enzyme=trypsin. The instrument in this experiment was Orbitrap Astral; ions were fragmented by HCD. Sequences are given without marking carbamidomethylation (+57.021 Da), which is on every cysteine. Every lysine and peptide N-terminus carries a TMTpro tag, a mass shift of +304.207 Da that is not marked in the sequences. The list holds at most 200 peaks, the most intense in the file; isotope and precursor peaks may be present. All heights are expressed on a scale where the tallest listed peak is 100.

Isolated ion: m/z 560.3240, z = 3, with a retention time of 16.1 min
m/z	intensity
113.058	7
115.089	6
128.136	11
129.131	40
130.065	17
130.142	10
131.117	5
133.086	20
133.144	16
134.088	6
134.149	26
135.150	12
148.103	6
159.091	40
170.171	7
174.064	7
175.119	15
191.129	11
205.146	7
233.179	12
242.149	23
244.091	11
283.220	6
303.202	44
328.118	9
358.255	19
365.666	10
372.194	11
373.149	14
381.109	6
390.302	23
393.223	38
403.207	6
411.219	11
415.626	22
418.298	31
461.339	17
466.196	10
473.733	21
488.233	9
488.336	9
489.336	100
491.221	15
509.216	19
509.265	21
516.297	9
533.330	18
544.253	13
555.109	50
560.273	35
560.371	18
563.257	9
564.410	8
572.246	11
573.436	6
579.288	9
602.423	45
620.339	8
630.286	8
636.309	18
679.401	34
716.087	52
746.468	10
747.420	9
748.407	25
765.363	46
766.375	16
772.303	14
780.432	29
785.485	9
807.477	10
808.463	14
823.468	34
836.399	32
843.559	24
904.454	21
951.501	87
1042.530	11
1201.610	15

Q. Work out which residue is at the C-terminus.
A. Arginine, symbol R.

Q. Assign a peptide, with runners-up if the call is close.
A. LALIQAWADAFR (0.99)

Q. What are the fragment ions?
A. 489.336 = b2, 765.363 = y6, 602.423 = b3, 159.091 = W immonium, 129.131 = reporter, 393.223 = y3, 836.399 = y7, 418.298 = b1, 134.149 = reporter, 843.559 = b5, 390.302 = a1, 473.733 = y8-H2O^2+, 461.339 = a2, 133.144 = reporter, 491.221 = y4-NH3, 175.119 = y1, 373.149 = internal WAD, 135.150 = reporter, 128.136 = reporter, 130.142 = reporter, 579.288 = y5